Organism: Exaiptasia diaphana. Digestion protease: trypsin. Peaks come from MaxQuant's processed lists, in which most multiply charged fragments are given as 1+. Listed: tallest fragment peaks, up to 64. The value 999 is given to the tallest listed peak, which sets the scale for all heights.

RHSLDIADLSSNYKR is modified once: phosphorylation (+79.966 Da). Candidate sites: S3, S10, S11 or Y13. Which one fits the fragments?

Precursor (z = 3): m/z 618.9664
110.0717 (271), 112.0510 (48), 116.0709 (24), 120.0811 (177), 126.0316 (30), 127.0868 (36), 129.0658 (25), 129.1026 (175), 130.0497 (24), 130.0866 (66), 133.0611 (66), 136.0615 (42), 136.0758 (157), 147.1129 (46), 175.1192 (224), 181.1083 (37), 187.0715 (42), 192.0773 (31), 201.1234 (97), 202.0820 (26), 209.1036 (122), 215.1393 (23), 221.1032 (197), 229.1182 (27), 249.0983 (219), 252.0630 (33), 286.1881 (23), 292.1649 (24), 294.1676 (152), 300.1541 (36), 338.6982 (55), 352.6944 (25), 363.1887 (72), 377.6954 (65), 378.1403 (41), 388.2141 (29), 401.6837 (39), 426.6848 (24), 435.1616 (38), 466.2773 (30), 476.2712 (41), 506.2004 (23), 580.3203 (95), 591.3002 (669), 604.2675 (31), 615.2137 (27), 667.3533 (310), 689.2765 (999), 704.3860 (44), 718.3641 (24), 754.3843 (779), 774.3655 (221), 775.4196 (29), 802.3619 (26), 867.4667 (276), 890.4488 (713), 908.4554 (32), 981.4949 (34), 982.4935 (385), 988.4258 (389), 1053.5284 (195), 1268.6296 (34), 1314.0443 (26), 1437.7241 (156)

Position of the modification: S3. Written out: RHS(+79.97)LDIADLSSNYKR. When tested against b5 at 689.2765, y6 at 754.3843 and b8 at 988.4258, the placement at S3 holds and the placement at S10 does not. ion(s): b5 at 689.2765, y6 at 754.3843 and b8 at 988.4258 | fits: S3 | does not fit: S11. With the modification on S3 there is a fit to b5 at 689.2765, y6 at 754.3843 and b8 at 988.4258; with it on Y13 there is not.

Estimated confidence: 0.99
Assigned peaks:
m/z 110.0717: immonium H
m/z 136.0758: immonium Y
m/z 175.1192: y1
m/z 187.0715: int(AD)
m/z 201.1234: int(LS)
m/z 202.0820: int(SN)
m/z 229.1182: int(LD)
m/z 286.1881: y2-NH3
m/z 292.1649: int(YK)
m/z 294.1676: b2
m/z 300.1541: int(DIA)
m/z 352.6944: b6-H3PO4++
m/z 363.1887: b3-H3PO4
m/z 377.6954: y6++
m/z 388.2141: b7-H3PO4++
m/z 401.6837: b6++
m/z 466.2773: y3
m/z 476.2712: b4-H3PO4
m/z 580.3203: y4
m/z 591.3002: b5-H3PO4
m/z 667.3533: y5
m/z 689.2765: b5
m/z 704.3860: b6-H3PO4
m/z 754.3843: y6
m/z 774.3655: a6
m/z 775.4196: b7-H3PO4
m/z 802.3619: b6
m/z 867.4667: y7
m/z 890.4488: b8-H3PO4
m/z 982.4935: y8
m/z 988.4258: b8
m/z 1053.5284: y9